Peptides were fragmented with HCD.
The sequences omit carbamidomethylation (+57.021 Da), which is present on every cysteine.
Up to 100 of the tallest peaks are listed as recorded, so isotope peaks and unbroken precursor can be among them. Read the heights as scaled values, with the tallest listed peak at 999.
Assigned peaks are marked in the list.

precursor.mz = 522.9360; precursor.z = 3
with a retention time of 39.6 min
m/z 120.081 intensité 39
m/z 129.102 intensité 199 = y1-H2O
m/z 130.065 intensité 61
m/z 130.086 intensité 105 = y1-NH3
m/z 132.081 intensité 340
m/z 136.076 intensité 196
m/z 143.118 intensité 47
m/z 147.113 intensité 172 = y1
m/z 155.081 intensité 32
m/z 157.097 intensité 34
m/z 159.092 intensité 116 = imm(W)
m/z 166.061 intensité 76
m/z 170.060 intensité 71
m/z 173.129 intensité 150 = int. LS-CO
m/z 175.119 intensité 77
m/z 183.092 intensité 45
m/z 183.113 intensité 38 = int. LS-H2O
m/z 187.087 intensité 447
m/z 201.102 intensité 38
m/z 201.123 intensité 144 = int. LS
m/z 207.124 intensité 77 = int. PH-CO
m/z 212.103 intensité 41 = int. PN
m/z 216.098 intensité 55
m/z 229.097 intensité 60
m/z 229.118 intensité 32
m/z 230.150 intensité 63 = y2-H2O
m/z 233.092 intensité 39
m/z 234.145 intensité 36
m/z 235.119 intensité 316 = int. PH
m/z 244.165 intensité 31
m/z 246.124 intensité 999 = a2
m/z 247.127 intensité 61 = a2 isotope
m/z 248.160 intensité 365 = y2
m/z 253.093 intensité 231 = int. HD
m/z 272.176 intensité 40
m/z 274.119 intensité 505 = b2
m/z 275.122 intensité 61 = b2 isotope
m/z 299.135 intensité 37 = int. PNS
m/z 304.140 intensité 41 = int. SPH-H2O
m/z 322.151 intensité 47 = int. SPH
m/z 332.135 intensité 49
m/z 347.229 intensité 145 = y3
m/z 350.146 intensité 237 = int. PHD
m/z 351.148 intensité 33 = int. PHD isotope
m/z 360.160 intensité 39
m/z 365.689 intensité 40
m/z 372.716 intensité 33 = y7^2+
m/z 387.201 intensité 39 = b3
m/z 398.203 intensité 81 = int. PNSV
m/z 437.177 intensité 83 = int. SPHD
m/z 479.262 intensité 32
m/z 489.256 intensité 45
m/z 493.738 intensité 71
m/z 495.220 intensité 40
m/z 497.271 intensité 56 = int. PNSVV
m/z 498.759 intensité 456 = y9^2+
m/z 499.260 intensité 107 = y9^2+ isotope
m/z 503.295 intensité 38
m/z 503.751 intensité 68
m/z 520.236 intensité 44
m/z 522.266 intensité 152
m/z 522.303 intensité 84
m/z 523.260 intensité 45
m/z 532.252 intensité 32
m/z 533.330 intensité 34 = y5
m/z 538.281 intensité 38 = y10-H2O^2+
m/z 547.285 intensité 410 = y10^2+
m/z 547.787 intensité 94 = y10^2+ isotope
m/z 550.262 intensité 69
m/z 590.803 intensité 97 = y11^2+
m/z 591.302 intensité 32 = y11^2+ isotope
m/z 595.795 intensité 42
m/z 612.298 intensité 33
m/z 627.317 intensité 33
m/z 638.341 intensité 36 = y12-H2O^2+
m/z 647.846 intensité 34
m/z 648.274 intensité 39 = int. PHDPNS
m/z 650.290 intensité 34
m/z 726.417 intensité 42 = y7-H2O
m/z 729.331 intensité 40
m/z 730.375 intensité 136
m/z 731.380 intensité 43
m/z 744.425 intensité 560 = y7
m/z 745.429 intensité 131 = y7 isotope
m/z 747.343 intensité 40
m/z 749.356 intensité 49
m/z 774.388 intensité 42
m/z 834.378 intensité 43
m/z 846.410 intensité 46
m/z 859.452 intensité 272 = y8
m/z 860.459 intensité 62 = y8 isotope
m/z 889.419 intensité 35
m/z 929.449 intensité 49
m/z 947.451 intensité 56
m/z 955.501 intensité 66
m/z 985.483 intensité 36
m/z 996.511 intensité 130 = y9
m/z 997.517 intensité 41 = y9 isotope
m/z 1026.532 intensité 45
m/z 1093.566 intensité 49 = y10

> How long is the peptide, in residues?
Number of residues: 14.

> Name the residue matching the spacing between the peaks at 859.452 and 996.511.
The spacing of 137.059 matches histidine (H), whose residue mass is 137.059.

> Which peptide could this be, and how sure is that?
SWLSPHDPNSVVTK
Assignment confidence: very high

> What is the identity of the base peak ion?
Peak at m/z 246.124, assigned a2: the first 2 residues (SW), charge 1+, minus CO.

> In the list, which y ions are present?
y1, y2, y3, y5, y7, y8, y9, y10 and y11.

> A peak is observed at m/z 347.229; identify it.
m/z 347.229 is y3: the last 3 residues (VTK), charge 1+.

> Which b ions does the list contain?
b2 and b3.